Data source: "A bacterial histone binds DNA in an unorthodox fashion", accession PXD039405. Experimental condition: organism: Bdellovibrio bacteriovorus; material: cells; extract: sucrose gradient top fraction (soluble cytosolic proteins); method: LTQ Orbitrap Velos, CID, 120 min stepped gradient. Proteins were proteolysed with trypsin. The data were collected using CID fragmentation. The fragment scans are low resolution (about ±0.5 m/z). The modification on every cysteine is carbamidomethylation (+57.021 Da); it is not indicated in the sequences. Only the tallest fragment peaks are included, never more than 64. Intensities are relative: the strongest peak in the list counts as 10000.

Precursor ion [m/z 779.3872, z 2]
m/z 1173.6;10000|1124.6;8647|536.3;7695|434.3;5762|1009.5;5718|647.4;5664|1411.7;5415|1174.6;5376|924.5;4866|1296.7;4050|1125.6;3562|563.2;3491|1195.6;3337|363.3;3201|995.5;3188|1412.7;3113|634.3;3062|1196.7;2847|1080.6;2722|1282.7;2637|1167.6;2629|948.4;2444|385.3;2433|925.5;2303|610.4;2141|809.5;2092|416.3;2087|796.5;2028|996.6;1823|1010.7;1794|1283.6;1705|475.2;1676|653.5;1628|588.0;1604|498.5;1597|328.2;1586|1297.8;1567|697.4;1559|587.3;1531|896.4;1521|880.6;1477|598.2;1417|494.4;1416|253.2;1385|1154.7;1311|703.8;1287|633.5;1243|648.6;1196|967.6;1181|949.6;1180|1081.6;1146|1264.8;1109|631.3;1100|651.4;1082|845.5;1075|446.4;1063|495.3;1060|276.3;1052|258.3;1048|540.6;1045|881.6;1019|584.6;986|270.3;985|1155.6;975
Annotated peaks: 276.3 -> y2, 363.3 -> y3, 434.3 -> y4, 634.3 -> y6, 948.4 -> y8, 1173.6 -> y10, 587.3 -> y10^2, 385.3 -> b3, 610.4 -> b5, 796.5 -> b6, 924.5 -> b7, 995.5 -> b8, 498.5 -> b8^2, 1124.6 -> b9, 1195.6 -> b10, 1282.7 -> b11, 1411.7 -> b12, 258.3 -> y2-H2O, 416.3 -> y4-H2O, 1264.8 -> b11-H2O, 967.6 -> a8, 1167.6 -> a10, 563.2 -> y5 or b9^2, 925.5 -> b7 isotope, 949.6 -> y8 isotope, 996.6 -> b8 isotope, 1125.6 -> b9 isotope, 1174.6 -> y10 isotope, 1196.7 -> b10 isotope, 1283.6 -> b11 isotope, 1412.7 -> b12 isotope
ID: DLRPQWQAEASEK (confidence 99%)
Source protein: DNA 3'-5' helicase (Bd3139, Q6MIL6) | Residues: 804-816 | Measured neutral mass: 1556.760 Da | Residues the ladder does not order: D1-R3, P4-Q5